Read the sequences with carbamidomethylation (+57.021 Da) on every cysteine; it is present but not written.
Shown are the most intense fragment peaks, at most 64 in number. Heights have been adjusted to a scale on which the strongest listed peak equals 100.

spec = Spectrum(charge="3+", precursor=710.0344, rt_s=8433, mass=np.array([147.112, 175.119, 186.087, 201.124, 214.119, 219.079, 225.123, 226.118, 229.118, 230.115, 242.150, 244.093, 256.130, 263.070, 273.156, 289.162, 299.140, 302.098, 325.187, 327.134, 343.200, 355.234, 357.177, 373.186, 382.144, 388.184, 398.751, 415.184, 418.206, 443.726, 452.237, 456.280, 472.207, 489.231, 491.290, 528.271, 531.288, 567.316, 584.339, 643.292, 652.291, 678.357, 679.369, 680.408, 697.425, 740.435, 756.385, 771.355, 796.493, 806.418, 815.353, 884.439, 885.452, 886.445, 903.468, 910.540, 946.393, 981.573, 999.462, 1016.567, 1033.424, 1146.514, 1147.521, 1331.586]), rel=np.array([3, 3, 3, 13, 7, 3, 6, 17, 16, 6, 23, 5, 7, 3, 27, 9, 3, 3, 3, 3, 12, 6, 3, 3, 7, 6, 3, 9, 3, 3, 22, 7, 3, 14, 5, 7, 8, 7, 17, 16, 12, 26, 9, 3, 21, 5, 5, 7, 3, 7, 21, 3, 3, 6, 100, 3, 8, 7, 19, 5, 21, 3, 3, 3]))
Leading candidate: VEIDADLQDLIPQFIENR
Confidence: secure, 99%
Formula: C94H150N24O32; Precursor mass error: -1.6 ppm; Matched intensity: 54%; Bonds covered: 14 of 17; Protein match: Hpt domain-containing protein (B9G79_16815, A0A1Z3NCA6); Position in protein: 8-25
Labelled peaks: 175.119 is y1; 289.162 is y2; 418.206 is y3; 531.288 is y4; 678.357 is y5; 806.418 is y6; 903.468 is y7; 452.237 is y7 2+; 1016.567 is y8; 229.118 is b2; 528.271 is b5; 643.292 is b6; 756.385 is b7; 884.439 is b8; 999.462 is b9; 885.452 is y7-H2O; 886.445 is y7-NH3; 443.726 is y7-NH3 2+; 201.124 is a2; 226.118 is PQ internal; 242.150 is LQ internal; 244.093 is QD internal; 302.098 is DAD internal; 357.177 is DLQ internal; 373.186 is PQF internal; 415.184 is IDAD internal; 472.207 is DLQD internal

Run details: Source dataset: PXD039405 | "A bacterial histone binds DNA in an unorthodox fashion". Recorded for this sample: organism: Bdellovibrio bacteriovorus; material: cells; extract: whole cell extract; method: Q Exactive, HCD, 120 min gradient. The peptides come from proteins digested with trypsin. Ion dissociation was performed by HCD.